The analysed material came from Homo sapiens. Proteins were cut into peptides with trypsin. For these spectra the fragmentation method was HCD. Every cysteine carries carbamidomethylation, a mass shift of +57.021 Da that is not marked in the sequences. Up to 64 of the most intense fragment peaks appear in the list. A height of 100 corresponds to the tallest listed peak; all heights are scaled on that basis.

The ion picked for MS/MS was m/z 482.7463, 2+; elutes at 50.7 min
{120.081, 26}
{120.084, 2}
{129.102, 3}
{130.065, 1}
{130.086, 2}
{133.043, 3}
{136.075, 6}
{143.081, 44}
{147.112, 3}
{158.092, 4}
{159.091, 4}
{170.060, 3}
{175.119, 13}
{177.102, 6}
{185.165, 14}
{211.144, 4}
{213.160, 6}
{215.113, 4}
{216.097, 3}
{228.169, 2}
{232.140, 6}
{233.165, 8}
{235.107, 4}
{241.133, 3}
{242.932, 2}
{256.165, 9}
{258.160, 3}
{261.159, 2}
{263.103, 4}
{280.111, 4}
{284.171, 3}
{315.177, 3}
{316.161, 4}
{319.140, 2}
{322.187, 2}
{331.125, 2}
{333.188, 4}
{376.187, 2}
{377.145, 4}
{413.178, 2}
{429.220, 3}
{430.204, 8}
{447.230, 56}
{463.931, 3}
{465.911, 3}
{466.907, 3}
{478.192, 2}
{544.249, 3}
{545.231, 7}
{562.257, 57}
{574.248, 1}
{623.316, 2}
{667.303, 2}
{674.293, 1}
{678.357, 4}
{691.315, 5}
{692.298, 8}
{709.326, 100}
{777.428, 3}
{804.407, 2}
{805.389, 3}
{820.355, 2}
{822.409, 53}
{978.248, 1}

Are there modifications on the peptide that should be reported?
Yes. Modification entry: carbamylation on the N-terminus.

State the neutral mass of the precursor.
It is 963.478 Da, since (m/z − 1.00728) × 2 gives that value.

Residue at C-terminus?
That is arginine (R).

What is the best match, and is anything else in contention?
[Carbamyl]-VLFDNTGR (confidence 99%)

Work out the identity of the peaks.
175.119 -> y1, 232.140 -> y2, 333.188 -> y3, 447.230 -> y4, 562.257 -> y5, 709.326 -> y6, 822.409 -> y7, 143.081 -> b1, 256.165 -> b2, 158.092 -> y1-NH3, 215.113 -> y2-NH3, 315.177 -> y3-H2O, 316.161 -> y3-NH3, 429.220 -> y4-H2O, 430.204 -> y4-NH3, 544.249 -> y5-H2O, 545.231 -> y5-NH3, 691.315 -> y6-H2O, 692.298 -> y6-NH3, 805.389 -> y7-NH3, 228.169 -> a2, 216.097 -> internal-NT, 233.165 -> internal-LF-CO, 235.107 -> internal-FD-CO, 261.159 -> internal-LF, 263.103 -> internal-FD, 331.125 -> internal-DNT, 376.187 -> internal-LFD, 377.145 -> internal-FDN, 478.192 -> internal-FDNT, 120.081 -> F immonium

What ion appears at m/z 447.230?
The peak at m/z 447.230 is y4: the last 4 residues (NTGR), charge 1+.

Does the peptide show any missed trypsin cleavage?
Zero missed sites.

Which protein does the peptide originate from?
AP-1 complex subunit mu-1 (AP1M1, Q9BXS5), residues 218 to 225.